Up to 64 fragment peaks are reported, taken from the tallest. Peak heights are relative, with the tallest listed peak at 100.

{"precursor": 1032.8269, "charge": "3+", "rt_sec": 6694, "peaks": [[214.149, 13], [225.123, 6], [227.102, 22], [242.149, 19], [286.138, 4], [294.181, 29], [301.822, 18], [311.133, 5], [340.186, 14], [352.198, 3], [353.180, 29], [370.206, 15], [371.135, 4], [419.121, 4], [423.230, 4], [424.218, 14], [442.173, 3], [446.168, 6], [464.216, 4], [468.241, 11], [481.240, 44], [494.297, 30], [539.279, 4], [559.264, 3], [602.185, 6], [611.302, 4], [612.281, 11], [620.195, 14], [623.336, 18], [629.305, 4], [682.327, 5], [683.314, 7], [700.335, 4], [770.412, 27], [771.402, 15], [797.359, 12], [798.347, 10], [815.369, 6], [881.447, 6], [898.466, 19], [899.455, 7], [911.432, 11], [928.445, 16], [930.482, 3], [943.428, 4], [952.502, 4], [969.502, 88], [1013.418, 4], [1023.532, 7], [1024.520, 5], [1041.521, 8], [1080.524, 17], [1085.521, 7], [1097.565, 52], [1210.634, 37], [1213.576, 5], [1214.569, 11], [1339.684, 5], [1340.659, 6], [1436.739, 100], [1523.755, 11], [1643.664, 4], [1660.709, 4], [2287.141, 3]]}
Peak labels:
- 294.181: y2 +FK
- 494.297: y4 +SI
- 623.336: y5 +E
- 770.412: y6 +F
- 898.466: y7 +Q
- 969.502: y8 +A
- 1097.565: y9 +Q
- 1210.634: y10 +L
- 1339.684: y11 +E
- 1436.739: y12 +P
- 1523.755: y13 +S
- 242.149: b2 +QL
- 370.206: b3 +Q
- 629.305: b6 +AGM
- 700.335: b7 +A
- 815.369: b8 +D
- 928.445: b9 +L
- 1041.521: b10 +L
- 1213.576: b12 +GD
- 1660.709: b16
- 881.447: y7-NH3
- 1080.524: y9-NH3
- 225.123: b2-NH3
- 352.198: b3-H2O
- 353.180: b3-NH3
- 423.230: b4-H2O
- 424.218: b4-NH3
- 481.240: b5-NH3
- 611.302: b6-H2O
- 612.281: b6-NH3
- 682.327: b7-H2O
- 683.314: b7-NH3
- 797.359: b8-H2O
- 798.347: b8-NH3
- 911.432: b9-NH3
- 1023.532: b10-H2O
- 1024.520: b10-NH3
- 227.102: int. PE
- 286.138: int. LGD
- 340.186: int. PEL
- 419.121: int. GDMD
- 468.241: int. PELQ
- 539.279: int. PELQA
Ranked matches:
1) QLQAGMADLLGDMDNSPELQAQFESIFK, secure
Chemical formula: C134H210N34O46S2
Precursor error: +0.3 ppm
Bonds covered: 19 of 27
Source protein: PEX19 protein (SMACR_05585, A0A8S8ZGQ8)
Neutral mass: 3095.459 Da
Stretches of unproven order: Q1-L2, A4-M6, G11-D12, M13-N15, S25-I26, F27-K28

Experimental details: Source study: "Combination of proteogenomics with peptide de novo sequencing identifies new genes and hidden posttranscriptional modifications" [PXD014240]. Derived from Sordaria macrospora. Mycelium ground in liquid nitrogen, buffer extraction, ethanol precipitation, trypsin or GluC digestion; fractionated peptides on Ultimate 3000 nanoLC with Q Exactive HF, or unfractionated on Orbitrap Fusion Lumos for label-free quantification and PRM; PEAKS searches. Sample details: strain: R19027 (wild type); genotype: wild type; genome: PRJNA391581; material: mycelium; time: 7 days; medium: BMM liquid medium; method: trypsin digestion, pH 8. Proteins were proteolysed with trypsin.